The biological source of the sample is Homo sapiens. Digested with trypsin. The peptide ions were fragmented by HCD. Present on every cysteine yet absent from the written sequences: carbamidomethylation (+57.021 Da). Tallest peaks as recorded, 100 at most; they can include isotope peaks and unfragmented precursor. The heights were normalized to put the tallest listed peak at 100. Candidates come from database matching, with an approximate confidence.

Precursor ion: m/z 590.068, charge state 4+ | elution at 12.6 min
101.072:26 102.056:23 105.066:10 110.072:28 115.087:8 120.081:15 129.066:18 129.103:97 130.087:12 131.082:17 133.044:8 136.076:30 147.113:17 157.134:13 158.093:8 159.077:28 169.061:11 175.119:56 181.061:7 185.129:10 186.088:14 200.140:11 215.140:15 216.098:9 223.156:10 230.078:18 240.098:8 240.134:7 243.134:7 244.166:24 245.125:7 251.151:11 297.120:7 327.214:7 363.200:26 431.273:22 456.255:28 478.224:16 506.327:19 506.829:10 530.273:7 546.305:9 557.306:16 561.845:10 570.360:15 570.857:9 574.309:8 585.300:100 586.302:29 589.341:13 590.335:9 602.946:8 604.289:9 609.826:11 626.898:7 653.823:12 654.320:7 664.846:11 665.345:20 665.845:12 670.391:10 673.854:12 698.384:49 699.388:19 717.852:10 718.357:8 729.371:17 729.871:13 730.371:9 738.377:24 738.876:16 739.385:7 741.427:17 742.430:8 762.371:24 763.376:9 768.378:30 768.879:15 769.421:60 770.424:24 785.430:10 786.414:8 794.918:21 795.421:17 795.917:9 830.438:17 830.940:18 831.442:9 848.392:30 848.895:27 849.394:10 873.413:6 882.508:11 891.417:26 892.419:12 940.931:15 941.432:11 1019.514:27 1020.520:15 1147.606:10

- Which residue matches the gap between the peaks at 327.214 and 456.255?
  Observed 129.041, residue mass 129.043, matched to glutamate (E).

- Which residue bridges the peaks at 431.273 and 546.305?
  Peak-to-peak difference 115.032; matches aspartate (D), residue mass 115.027.

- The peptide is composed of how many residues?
  Length: 20 residues.

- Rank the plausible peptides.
  RVAEELALEQAKKESEDQKR, probability 0.99

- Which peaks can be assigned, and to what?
  101.072 immonium Q; 102.056 immonium E; 120.081 b(2)-NH3++; 157.134 int. LA-CO; 158.093 y(1)-NH3+; 175.119 y(1)+; 185.129 int. LA; 200.140 int. AK; 215.140 int. EL-CO; 243.134 int. EL; 327.214 b(3)+; 431.273 y(3)+; 456.255 b(4)+; 546.305 y(4)+; 557.306 a(5)+; 574.309 y(9)++; 585.300 b(5)+; 586.302 b(5)+ isotope; 609.826 y(10)++; 664.846 y(11)-H2O++; 665.345 y(11)-NH3++; 665.845 y(11)-NH3++ isotope; 670.391 a(6)+; 673.854 y(11)++; 698.384 b(6)+; 699.388 b(6)+ isotope; 729.371 y(12)-H2O++; 729.871 y(12)-H2O++ isotope; 730.371 y(12)-H2O++ 2nd isotope; 738.377 y(12)++; 738.876 y(12)++ isotope; 739.385 y(12)++ 2nd isotope; 741.427 a(7)+; 742.430 a(7)+ isotope; 762.371 y(6)+; 763.376 y(6)+ isotope; 769.421 b(7)+; 770.424 b(7)+ isotope; 786.414 p+++; 794.918 y(13)++; 795.421 y(13)++ isotope; 795.917 y(13)++ 2nd isotope; 830.438 y(14)++; 830.940 y(14)++ isotope; 831.442 y(14)++ 2nd isotope; 873.413 y(7)-H2O+; 882.508 b(8)+; 891.417 y(7)+; 892.419 y(7)+ isotope; 1019.514 y(8)+; 1020.520 y(8)+ isotope; 1147.606 y(9)+

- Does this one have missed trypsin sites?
  Missed after R1, K12, K13 and K19; count 4.

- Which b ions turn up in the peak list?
  b3, b4, b5, b6, b7 and b8.

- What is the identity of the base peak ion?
  For m/z 585.300, the assignment is b(5)+: the first 5 residues (RVAEE), charge 1+.

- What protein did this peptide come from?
  MICOS complex subunit MIC19 (CHCHD3, Q9NX63), residues 65 to 84.